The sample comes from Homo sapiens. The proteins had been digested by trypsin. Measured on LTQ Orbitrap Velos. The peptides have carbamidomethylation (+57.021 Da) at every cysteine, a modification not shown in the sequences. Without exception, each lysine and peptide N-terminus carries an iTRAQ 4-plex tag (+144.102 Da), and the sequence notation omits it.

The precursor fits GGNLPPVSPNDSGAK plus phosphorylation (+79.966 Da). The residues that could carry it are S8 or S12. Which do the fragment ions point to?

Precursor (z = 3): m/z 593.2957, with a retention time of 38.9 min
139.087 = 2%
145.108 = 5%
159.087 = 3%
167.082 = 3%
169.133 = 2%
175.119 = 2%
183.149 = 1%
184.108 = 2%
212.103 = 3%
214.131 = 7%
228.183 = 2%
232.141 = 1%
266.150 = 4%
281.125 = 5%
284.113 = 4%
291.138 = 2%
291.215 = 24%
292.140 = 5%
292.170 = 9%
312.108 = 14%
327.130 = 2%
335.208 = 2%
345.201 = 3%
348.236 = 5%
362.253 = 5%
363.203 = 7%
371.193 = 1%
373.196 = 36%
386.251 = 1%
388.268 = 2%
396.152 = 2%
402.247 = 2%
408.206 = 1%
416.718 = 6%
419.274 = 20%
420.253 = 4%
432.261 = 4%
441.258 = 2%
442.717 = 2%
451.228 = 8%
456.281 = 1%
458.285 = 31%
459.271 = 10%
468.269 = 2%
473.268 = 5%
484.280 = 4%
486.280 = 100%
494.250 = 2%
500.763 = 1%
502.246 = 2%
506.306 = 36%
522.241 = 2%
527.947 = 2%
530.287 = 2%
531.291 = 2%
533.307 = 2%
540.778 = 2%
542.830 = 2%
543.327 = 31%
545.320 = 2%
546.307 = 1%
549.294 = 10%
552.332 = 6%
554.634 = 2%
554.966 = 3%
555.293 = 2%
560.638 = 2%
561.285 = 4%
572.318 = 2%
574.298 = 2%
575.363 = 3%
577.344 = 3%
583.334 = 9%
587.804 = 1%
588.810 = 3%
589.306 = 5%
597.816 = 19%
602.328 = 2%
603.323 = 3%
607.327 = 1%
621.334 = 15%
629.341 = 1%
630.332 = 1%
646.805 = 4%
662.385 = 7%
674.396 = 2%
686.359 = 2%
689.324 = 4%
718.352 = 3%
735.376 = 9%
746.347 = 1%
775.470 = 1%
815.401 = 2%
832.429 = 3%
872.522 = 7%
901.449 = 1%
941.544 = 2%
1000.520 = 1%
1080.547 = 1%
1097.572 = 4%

The modified residue is S8: GGNLPPVS[+79.9663]PNDSGAK. y4 at 506.306, y5 at 621.334 and y6 at 735.376: consistent with S8, not with S12.

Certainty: confident
Peak assignments: whole tag 145.108, int. PN-CO 184.108, int. PN 212.103, y1 291.215, int. PND 327.130, a3 345.201, y2 362.253, b3 373.196, y3-NH3 402.247, y7-NH3^2+ 408.206, y7^2+ 416.718, y3 419.274, y8-H3PO4^2+ 451.228, a4 458.285, b4-H2O 468.269, b4 486.280, y9-H3PO4^2+ 500.763, y4 506.306, y10-H3PO4^2+ 549.294, p-H3PO4^3+ 560.638, b5 583.334, y11-H3PO4^2+ 597.816, y5-H2O 603.323, y5 621.334, y11^2+ 646.805, y6-NH3 718.352, y6 735.376, y7-NH3 815.401, y7 832.429, y8-H3PO4 901.449, y9-H3PO4 1000.520, y10-H3PO4 1097.572